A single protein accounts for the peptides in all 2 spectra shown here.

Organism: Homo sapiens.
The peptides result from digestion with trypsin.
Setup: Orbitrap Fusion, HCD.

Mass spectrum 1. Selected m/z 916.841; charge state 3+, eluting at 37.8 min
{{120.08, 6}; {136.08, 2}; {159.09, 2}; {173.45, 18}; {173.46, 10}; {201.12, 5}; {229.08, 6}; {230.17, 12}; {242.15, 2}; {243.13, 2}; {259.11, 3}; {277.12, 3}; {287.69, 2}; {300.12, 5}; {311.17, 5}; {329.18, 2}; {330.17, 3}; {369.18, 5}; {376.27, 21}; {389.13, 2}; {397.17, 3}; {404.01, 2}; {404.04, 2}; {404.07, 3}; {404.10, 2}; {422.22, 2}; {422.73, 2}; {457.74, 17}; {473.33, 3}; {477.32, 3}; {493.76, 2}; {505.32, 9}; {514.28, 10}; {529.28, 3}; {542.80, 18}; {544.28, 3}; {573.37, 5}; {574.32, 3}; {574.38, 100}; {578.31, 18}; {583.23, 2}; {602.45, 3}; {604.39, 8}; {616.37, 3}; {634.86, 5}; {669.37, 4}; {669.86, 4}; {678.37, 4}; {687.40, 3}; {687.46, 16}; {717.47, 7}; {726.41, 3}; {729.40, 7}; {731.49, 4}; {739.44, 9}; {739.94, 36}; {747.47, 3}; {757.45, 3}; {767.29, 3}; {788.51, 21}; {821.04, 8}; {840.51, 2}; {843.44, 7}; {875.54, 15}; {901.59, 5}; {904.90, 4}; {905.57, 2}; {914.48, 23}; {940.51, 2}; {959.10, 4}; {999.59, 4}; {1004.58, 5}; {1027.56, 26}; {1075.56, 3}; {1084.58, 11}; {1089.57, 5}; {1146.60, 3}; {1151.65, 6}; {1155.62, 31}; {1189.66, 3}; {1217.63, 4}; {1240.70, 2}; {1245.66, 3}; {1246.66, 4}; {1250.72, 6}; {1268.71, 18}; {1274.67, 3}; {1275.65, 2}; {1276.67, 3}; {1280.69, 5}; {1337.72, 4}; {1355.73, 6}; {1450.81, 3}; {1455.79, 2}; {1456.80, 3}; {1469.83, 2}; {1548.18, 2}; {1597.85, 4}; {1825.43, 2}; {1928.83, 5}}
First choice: (+229.16)-EQLENALGAISLEFESTLPTK(+229.16)
Probability correct: 0.99
Other contenders: -
Ions assigned: imm. F at 120.08, internal IS at 201.12, tag ion at 230.17, internal QL at 242.15, internal LE at 243.13, internal EF-H2O at 259.11, internal EF at 277.12, y3++ at 287.69, internal GAIS at 329.18, internal SLE at 330.17, y1 at 376.27, y2 at 477.32, y3 at 574.38, y4 at 687.46, b4 at 729.40, y5 at 788.51, b5 at 843.44, y6 at 875.54, b6 at 914.48, y7 at 1004.58, b7 at 1027.56, b8 at 1084.58, y8 at 1151.65, b9 at 1155.62, b10 at 1268.71, y9 at 1280.69, b11-H2O at 1337.72, b11 at 1355.73, b12-H2O at 1450.81, b13 at 1597.85

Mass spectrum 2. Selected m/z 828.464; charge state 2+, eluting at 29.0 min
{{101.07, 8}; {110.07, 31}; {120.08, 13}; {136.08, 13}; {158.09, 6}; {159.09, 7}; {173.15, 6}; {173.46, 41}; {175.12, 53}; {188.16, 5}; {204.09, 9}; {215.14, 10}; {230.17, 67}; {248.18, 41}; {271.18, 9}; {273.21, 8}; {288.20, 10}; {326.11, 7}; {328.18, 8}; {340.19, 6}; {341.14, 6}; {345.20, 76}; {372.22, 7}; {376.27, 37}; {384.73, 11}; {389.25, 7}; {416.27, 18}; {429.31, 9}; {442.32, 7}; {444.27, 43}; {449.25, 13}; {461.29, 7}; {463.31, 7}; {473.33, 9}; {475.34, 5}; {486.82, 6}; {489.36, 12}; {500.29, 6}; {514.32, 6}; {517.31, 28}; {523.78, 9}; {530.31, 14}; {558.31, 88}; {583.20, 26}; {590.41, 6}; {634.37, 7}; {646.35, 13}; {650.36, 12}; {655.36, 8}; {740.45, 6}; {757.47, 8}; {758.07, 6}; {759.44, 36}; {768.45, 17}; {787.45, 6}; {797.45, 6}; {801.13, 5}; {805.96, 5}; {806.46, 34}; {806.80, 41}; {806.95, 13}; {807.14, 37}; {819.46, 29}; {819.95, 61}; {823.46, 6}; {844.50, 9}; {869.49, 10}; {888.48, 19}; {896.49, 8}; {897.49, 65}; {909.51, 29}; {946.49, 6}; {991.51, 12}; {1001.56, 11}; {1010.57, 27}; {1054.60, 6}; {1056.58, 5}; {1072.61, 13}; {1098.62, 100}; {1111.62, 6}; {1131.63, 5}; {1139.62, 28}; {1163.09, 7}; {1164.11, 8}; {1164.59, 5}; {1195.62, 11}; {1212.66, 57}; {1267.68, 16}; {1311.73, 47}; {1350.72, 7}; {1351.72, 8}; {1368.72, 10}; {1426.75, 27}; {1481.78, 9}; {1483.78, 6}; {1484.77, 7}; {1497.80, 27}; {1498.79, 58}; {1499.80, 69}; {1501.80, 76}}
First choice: (+229.16)-DVNPLELEQTIR
Probability correct: 0.99
Other contenders: -
Ions assigned: imm. Q at 101.07, y1-NH3 at 158.09, y1 at 175.12, internal TI at 215.14, tag ion at 230.17, y2-NH3 at 271.18, y2 at 288.20, internal PLE at 340.19, b1 at 345.20, y3-NH3 at 372.22, y3 at 389.25, a2 at 416.27, b2 at 444.27, y4-NH3 at 500.29, y4 at 517.31, a3 at 530.31, b3 at 558.31, y5 at 646.35, b4 at 655.36, a5 at 740.45, y6 at 759.44, b5 at 768.45, p-H2O++ at 819.46, p-NH3++ at 819.95, a6 at 869.49, y7 at 888.48, b6 at 897.49, y8 at 1001.56, b7 at 1010.57, y9 at 1098.62, a8 at 1111.62, b8 at 1139.62, y10-NH3 at 1195.62, y10 at 1212.66, b9 at 1267.68, y11 at 1311.73, b10-H2O at 1350.72, b10-H2O M+1 at 1351.72, b10 at 1368.72

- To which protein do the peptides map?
  Dynein axonemal intermediate chain 2 (DNAI2, Q9GZS0).

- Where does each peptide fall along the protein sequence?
  DVNPLELEQTIR (84-95), EQLENALGAISLEFESTLPTK (312-332).

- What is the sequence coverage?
  Coverage by residue: 33 of 605 (5%).